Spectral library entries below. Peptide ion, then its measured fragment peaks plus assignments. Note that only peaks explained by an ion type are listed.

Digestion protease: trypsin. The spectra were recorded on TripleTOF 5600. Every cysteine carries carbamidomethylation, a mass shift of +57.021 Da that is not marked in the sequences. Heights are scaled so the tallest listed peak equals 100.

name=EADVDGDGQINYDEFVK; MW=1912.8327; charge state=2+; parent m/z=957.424
peak_mz | RA % | Annotation
:-: | :-: | :-:
147.11 | 9 | y1
183.07 | 9 | b2-H2O
246.18 | 9 | y2
298.10 | 50 | b3-H2O
330.13 | 15 | internal DVD
393.25 | 29 | y3
397.17 | 26 | b4-H2O
522.29 | 18 | y4
530.20 | 21 | b5
569.22 | 9 | b6-H2O
637.31 | 24 | y5
684.23 | 6 | b7-H2O
702.25 | 6 | b7
800.39 | 18 | y6
848.88 | 9 | y15-NH3++
857.39 | 12 | y15++
887.35 | 18 | b9
914.43 | 100 | y7
948.91 | 12 | prec-NH3++
1027.51 | 42 | y8
1212.59 | 47 | y10
1327.64 | 9 | y11
1384.64 | 50 | y12
1499.67 | 59 | y13
1521.61 | 12 | b14
1598.74 | 9 | y14
Posterior probability: 99%

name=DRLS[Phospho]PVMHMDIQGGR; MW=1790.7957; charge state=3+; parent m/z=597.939
peak_mz | RA % | Annotation
:-: | :-: | :-:
104.06 | 20 | Imm-M
110.07 | 90 | Imm-H
112.09 | 7 | Imm-R-NH3
175.12 | 7 | y1
229.12 | 11 | internal DI
255.11 | 41 | b2-NH3
269.11 | 30 | internal MH
272.14 | 27 | b2
289.16 | 16 | y3
367.21 | 8 | b3-H2O
385.22 | 13 | b3
400.20 | 13 | y4-NH3
417.23 | 32 | y4
454.24 | 76 | b4-H3PO4
530.31 | 100 | y5
552.22 | 15 | b4
565.27 | 13 | prec-H3PO4+++
620.80 | 11 | y11++
645.33 | 58 | y6
748.33 | 31 | b6
776.37 | 79 | y7
781.40 | 49 | b7-H3PO4
879.37 | 18 | b7
896.41 | 6 | y8-NH3
913.43 | 14 | y8
918.47 | 5 | b8-H3PO4
1016.44 | 4 | b8
1044.46 | 5 | y9
Posterior probability: 99%